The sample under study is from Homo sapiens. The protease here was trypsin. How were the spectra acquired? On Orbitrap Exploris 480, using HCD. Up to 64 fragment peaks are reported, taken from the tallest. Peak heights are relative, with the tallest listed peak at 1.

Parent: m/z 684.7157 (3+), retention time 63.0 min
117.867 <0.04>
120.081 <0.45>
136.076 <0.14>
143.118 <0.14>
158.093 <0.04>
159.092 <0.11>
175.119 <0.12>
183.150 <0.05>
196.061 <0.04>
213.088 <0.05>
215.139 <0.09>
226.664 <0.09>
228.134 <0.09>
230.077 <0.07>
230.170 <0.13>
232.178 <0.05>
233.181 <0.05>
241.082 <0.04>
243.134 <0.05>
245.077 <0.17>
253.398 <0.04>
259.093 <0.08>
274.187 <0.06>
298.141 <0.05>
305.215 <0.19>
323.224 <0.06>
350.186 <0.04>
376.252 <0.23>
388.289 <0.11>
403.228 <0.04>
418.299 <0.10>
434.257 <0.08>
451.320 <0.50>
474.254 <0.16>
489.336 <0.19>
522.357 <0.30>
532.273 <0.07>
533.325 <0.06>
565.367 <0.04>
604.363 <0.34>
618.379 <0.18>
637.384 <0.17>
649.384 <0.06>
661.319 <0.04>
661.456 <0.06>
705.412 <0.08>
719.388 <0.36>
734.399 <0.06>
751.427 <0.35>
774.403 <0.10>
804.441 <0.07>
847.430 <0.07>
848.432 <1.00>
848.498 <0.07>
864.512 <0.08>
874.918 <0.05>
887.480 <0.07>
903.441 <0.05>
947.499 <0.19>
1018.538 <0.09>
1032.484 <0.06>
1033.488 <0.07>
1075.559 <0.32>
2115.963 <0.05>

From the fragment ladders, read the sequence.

A neutral mass of 2051.125 Da follows from the precursor at m/z 684.7157 with charge 3+.

Take water plus a proton (19.018) as the start and read the y series from the C-terminus:
y1 451.320: +432.302 = K(+304.21)
y2 522.357: +71.037 = A
y3 637.384: +115.027 = D
y4 751.427: +114.043 = N
y5 864.512: +113.085 = L/I
What remains between the final y ion and the whole peptide (MH+)? 1187.62 = an unassigned stretch

b-ion series, N-terminus onward, starting at 1.007 (a proton):
b1 434.257: +433.250 = E with the terminal +304.21
b3 604.363: +170.106 = a mass that would fit A + V, or G + L/I
b4 719.388: +115.025 = D
b5 848.432: +129.044 = E
b6 947.499: +99.067 = V
b7 1018.538: +71.039 = A
b8 1075.559: +57.021 = G

Between the cleavages of b 1075.559 and y 864.512, by the precursor mass: 113.07 = L/I

Putting the steps together: [TMTpro]-E<gap 170.106>DEVAGLLNDAK[TMTpro]. This is not a full sequence. L is written for L/I.

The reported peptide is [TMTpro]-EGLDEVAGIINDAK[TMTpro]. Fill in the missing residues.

170.106 Da is GL, whose residues add up to 170.106.
The peptide's calculated mass is 2051.140 Da.

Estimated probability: 99%
Labelled peaks: 848.432 -> b5 | 451.320 -> y1 | 719.388 -> b4 | 751.427 -> y4 | 604.363 -> b3 | 1075.559 -> b8 | 522.357 -> y2 | 947.499 -> b6 | 305.215 -> whole tag | 637.384 -> y3 | 245.077 -> internal DE | 1018.538 -> b7 | 228.134 -> internal IN | 434.257 -> b1 | 864.512 -> y5 | 230.077 -> internal ND | 734.399 -> y4-NH3